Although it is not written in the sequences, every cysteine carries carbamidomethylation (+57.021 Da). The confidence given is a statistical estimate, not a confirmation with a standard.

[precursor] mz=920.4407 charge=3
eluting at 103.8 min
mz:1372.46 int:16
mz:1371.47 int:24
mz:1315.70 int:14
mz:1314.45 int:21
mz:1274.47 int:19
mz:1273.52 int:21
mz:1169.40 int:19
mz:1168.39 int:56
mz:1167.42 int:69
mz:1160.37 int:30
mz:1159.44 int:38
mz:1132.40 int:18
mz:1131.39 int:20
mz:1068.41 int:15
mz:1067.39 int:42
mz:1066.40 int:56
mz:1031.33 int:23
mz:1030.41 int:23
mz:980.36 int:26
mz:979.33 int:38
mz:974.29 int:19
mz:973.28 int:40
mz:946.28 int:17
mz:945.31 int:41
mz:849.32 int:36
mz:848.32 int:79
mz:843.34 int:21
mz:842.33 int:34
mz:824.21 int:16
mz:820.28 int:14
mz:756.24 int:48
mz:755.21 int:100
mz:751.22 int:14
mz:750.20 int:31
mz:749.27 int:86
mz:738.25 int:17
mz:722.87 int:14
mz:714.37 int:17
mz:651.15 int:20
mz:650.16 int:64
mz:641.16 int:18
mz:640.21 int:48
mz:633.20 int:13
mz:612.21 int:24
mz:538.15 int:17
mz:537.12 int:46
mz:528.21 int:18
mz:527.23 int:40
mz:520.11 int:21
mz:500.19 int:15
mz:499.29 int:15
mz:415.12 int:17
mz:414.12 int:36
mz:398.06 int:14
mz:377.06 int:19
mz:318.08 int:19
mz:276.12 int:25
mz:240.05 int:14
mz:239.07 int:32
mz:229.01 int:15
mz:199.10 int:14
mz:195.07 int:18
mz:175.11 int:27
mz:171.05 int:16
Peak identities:
  175.11 y1
  276.12 y2
  377.06 y3
  537.12 y4
  650.16 y5
  749.27 y6
  848.32 y7
  979.33 y8
  1066.40 y9
  1167.42 y10
  1314.45 y11
  414.12 b3
  527.23 b4
  640.21 b5
  755.21 b6
  842.33 b7
  973.28 b8
  1030.41 b9
  1159.44 b10
  1273.52 b11
  520.11 y4-NH3
  633.20 y5-NH3
  738.25 b6-NH3
  824.21 b7-H2O
  714.37 b13-H2O^2+
  612.21 a5
  945.31 a8
  1131.39 a10
  1371.47 y12 or b12-NH3
  528.21 b4 M+1
  538.15 y4 M+1
  641.16 b5 M+1
  651.15 y5 M+1
  750.20 y6 M+1
  756.24 b6 M+1
  843.34 b7 M+1
  849.32 y7 M+1
  974.29 b8 M+1
  980.36 y8 M+1
  1067.39 y9 M+1
  1160.37 b10 M+1
  1168.39 y10 M+1
  1274.47 b11 M+1
Sequence: RQEIIDSMGENN(deam)GFTSMVVLCTTR - 40% / RQEIIDSMGENNGFTSMVVLCTTR as its M+1 isotope - 15% / RQEIIDSMGEN(deam)NGFTSMVVLCTTR - 10%

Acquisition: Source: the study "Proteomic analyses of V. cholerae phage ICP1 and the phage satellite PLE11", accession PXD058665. Species listed for the study: Vibrio cholerae O1 biovar El Tor str. N16961 and Vibrio phage ICP1_2006_E. Recorded for this sample: strain: ICP1_2006_Dha_E deltaCRISPR deltacas2-3; material: purified ICP1 virions; genotype: PLE-negative host; treatment: infection with ICP1_2006_Dha_E deltaCRISPR deltacas2-3 at MOI 2.5. Digested with trypsin. The spectra come from Orbitrap Fusion Lumos, and fragmentation was by HCD. Fragment m/z values are accurate only to about 0.5.